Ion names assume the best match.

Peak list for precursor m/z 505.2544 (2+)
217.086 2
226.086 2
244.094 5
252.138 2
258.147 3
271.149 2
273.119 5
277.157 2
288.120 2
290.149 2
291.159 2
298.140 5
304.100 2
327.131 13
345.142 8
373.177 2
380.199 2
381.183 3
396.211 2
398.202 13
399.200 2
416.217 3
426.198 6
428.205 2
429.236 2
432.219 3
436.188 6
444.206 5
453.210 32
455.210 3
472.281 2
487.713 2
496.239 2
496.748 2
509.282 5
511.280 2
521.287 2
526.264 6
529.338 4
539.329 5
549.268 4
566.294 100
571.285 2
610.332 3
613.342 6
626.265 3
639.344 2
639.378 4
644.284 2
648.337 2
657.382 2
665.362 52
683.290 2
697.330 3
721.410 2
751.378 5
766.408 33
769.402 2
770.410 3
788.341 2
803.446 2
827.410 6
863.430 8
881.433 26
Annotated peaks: y2 (290.149), y3 (453.210), y4 (566.294), y5 (665.362), y6 (766.408), y7 (881.433), b3 (244.094), b4 (345.142), b5 (444.206), y2-17 (273.119), y3-17 (436.188), y4-17 (549.268), y5-17 (648.337), y7-18 (863.430), y7-18^2 (432.219), b3-18 (226.086), b4-18 (327.131), b5-18 (426.198), a5 (416.217), p-18^2 (496.239), int(IY) (277.157), int(ADT) (288.120), int(DTVI) (429.236)
Suggested sequence: GADTVIYDR [99%]
Mods: none; Calculated monoisotopic mass: 1008.4876 Da; Error: +6.6 ppm; Share of listed intensity explained: 71%; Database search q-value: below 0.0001; From protein: Phospholipid-transporting ATPase IA (ATP8A1, Q9Y2Q0); Position in protein: 573-581; Precursor neutral mass: 1008.494 Da; Order not shown by the fragments: G1-A2, D8-R9

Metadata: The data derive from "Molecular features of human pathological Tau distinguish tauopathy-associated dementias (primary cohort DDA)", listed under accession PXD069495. The sample originates from Homo sapiens. The sample: material: cerebral cortex; clinical group: chronic traumatic encephalopathy; extract: sarkosyl-insoluble fraction. The proteins had been digested by trypsin. Instrument | timsTOF Pro.